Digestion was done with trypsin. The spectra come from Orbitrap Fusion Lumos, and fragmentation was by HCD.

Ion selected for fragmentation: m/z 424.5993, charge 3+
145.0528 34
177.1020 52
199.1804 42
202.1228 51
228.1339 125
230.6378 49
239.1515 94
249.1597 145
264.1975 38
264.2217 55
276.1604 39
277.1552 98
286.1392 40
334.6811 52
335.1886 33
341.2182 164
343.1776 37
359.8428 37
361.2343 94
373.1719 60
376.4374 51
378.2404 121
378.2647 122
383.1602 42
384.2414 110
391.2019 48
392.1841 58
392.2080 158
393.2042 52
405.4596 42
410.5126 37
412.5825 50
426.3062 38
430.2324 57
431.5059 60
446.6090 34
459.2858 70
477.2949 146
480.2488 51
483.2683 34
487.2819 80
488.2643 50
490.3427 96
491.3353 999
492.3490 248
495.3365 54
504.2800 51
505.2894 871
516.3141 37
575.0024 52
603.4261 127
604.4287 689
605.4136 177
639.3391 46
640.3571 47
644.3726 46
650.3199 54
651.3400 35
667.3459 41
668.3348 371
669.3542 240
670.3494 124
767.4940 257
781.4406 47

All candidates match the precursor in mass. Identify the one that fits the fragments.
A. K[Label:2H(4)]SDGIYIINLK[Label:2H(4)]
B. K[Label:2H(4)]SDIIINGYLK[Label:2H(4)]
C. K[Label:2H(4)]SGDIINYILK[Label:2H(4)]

Option A.

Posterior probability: 99%
Fragment assignments:
  264.22 y(2) +LK[Label:2H(4)]
  378.26 y(3) +N
  604.43 y(5) +II
  767.49 y(6) +Y
  335.19 b(3) +K[Label:2H(4)]SD
  392.21 b(4) +G
  505.29 b(5) +I
  334.68 b(6)^2 +Y
  781.44 b(7) +I
  361.23 y(3)-17
  487.28 b(5)-18
  488.26 b(5)-17
  477.29 a(5)
  286.14 DGI internal
  341.22 IIN internal
  373.17 SDGI internal
  504.28 YIIN internal